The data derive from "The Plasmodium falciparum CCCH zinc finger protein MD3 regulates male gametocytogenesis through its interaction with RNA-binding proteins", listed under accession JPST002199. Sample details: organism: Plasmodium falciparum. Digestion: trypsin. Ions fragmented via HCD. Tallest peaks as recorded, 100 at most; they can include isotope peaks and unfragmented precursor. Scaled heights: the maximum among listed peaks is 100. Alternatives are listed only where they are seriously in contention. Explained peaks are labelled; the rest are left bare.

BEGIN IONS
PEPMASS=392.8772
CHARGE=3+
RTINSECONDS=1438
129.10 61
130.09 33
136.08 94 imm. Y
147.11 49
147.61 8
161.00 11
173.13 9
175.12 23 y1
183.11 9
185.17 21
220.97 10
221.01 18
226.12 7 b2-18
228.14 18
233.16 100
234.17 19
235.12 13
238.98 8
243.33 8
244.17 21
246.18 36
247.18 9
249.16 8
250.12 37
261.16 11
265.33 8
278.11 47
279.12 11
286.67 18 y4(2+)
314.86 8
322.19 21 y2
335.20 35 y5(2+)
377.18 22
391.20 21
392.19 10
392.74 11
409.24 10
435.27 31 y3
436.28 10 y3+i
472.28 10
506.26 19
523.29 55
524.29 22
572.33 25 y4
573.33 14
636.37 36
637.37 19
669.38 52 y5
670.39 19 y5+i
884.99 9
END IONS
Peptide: KDTYPHLFR [near certain, 99%]
PTMs: none
Theoretical neutral mass: 1175.6087 Da
Precursor mass error: +0.9 ppm
Bond coverage: 5 of 8
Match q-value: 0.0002